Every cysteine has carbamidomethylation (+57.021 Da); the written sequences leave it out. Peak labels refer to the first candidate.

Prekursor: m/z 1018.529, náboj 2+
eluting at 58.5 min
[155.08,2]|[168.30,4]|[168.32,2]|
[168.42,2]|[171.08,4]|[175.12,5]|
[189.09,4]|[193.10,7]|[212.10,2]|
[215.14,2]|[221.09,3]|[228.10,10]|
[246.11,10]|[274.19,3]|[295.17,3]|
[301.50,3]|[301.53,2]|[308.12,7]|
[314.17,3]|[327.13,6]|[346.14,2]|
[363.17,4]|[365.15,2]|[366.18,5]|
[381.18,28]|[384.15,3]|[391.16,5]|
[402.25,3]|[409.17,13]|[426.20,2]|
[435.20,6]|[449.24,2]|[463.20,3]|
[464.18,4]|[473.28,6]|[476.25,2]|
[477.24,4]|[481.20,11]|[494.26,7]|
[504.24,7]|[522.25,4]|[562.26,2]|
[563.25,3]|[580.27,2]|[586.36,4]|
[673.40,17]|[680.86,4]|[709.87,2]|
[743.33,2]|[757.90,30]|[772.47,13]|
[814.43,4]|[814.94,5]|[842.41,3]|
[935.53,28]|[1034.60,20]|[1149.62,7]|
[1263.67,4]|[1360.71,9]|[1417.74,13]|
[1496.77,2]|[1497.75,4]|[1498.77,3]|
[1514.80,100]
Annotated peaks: y1 +R at 175.12, y2 +V at 274.19, y3 +Q at 402.25, y4 +A at 473.28, y5 +L at 586.36, y6 +S at 673.40, y7 +V at 772.47, y8 +Y at 935.53, y9 +V at 1034.60, y10 +D at 1149.62, y11 +N at 1263.67, y12 +P at 1360.71, y12++ at 680.86, y13 +G at 1417.74, y14 +P at 1514.80, y14++ at 757.90, b2 +TS at 189.09, b3 +G at 246.11, b4 +Y at 409.17, b5 +L at 522.25, y14-H2O at 1496.77, b2-H2O at 171.08, b3-H2O at 228.10, b4-H2O at 391.16, b5-H2O at 504.24, a4 at 381.18, a5 at 494.26, int(PG) at 155.08, int(GY-CO) at 193.10, int(PN) at 212.10, int(GY) at 221.09, int(SGY) at 308.12, int(PND) at 327.13, int(PGPN) at 366.18, int(GPND) at 384.15, int(PNDV) at 426.20, int(VYVS) at 449.24, int(DVYV) at 477.24, int(PGPND) at 481.20, int(PGPNDV) at 580.27
Sequence: TSGYLPGPNDVYVSLAQVR
Estimated confidence: firm, 99%
PTMs: none
Calculated mass: 2035.0375 Da
Precursor neutral mass: 2035.043 Da

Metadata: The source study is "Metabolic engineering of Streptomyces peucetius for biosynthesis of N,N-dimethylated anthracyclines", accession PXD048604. In terms of species, the sample is from Streptomyces peucetius subsp. caesius. Biomass lysed in SDS buffer, chloroform-methanol precipitation, RapiGest, DTT/iodoacetamide, trypsin digestion, StageTip C18 desalting; nanoLC (HSS T3 C18) on Q Exactive HF, positive DDA, MaxQuant LFQ. The protein sample was treated with trypsin for digestion. Mass spectrometer Q Exactive HF, fragmentation HCD.